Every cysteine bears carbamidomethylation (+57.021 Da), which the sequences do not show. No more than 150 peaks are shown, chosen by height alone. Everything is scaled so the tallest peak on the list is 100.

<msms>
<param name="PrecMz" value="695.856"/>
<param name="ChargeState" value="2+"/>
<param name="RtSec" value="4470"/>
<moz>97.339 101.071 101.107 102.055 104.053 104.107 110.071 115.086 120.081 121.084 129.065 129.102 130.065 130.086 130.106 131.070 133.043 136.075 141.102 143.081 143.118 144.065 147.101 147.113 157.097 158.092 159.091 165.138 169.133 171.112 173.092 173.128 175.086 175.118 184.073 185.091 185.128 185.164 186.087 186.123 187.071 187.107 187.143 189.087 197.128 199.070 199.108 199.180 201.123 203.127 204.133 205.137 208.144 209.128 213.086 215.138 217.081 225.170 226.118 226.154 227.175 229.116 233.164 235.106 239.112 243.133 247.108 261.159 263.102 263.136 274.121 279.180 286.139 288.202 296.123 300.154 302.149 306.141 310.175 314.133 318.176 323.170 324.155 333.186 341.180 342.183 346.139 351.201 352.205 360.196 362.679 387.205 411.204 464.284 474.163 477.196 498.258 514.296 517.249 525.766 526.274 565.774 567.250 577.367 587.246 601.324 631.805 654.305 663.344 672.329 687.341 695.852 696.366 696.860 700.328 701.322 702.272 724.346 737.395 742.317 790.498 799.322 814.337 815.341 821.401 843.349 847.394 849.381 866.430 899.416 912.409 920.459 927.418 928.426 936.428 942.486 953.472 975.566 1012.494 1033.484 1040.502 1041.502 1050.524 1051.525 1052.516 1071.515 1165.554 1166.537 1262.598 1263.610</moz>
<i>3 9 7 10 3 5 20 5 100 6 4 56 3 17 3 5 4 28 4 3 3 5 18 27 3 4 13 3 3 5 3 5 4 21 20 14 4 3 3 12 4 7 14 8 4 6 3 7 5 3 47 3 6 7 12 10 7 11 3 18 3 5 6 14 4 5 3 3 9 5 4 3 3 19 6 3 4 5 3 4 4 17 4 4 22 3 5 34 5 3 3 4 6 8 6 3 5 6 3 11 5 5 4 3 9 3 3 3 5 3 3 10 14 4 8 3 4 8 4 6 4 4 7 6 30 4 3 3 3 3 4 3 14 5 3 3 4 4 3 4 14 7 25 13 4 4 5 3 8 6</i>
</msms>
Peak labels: 147.113 y1 | 204.133 y2 | 351.201 y3 | 464.284 y4 | 577.367 y5 | 737.395 y6 | 953.472 y8 | 1050.524 y9 | 525.766 y9++ | 1165.554 y10 | 1262.598 y11 | 631.805 y11++ | 226.154 b2 | 341.180 b3 | 654.305 b6 | 814.337 b7 | 927.418 b8 | 1040.502 b9 | 129.102 y1-H2O | 130.086 y1-NH3 | 186.123 y2-H2O | 187.107 y2-NH3 | 517.249 y9-NH3++ | 208.144 b2-H2O | 209.128 b2-NH3 | 323.170 b3-H2O | 324.155 b3-NH3 | 101.107 a1 | 687.341 prec-NH3++ | 695.852 prec++ | 157.097 int. PS-CO | 185.091 int. PS | 189.087 int. SE-CO | 199.070 int. SE-H2O | 199.180 int. LL-CO | 213.086 int. PD | 217.081 int. SE | 227.175 int. LL | 233.164 int. LF-CO | 261.159 int. LF | 274.121 int. CL | 296.123 int. PSE-H2O | 314.133 int. PSE | 387.205 int. CLL | 474.163 int. PSEC | 587.246 int. PSECL | 700.328 int. PSECLL | 102.055 imm. E | 120.081 imm. F | 133.043 imm. C(cam) | 121.084 imm. F isotope | 130.106 y1-H2O isotope | 205.137 y2 isotope | 342.183 b3 isotope | 352.205 y3 isotope | 815.341 b7 isotope | 928.426 b8 isotope | 1041.502 b9 isotope | 1051.525 y9 isotope | 1263.610 y11 isotope
Candidates:
* KPDPSECLLFGK (99%)
Mods: only the fixed ones
Formula: C62H99N15O19S
Theoretical neutral mass: 1389.6962 Da
Intensity explained: 56%
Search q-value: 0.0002
From protein: Branched-chain-amino-acid aminotransferase, mitochondrial (BCAT2, A0A8D1P2D0)
Position in protein: 253-264
Taxon: Sus scrofa
Precursor neutral mass: 1389.697 Da
Order taken from the database: S5-E6

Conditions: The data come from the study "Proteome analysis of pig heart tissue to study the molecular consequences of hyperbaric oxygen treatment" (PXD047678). Sample from Sus scrofa domesticus. Heart tissue minced, Triton X-100 extraction into pellet (myofilaments) and supernatant, SDS solubilisation, FASP digestion, C18/SCX stage-tip fractionation; nanoLC-MS/MS on Q Exactive, C18 column, data-dependent acquisition, positive mode. Sample details: material: heart tissue (left ventricle); treatment: control (normobaric ventilation); extract: Triton X-100 insoluble pellet (myofilaments). Digested with trypsin. Instrument used: Q Exactive. Fragmentation used: HCD.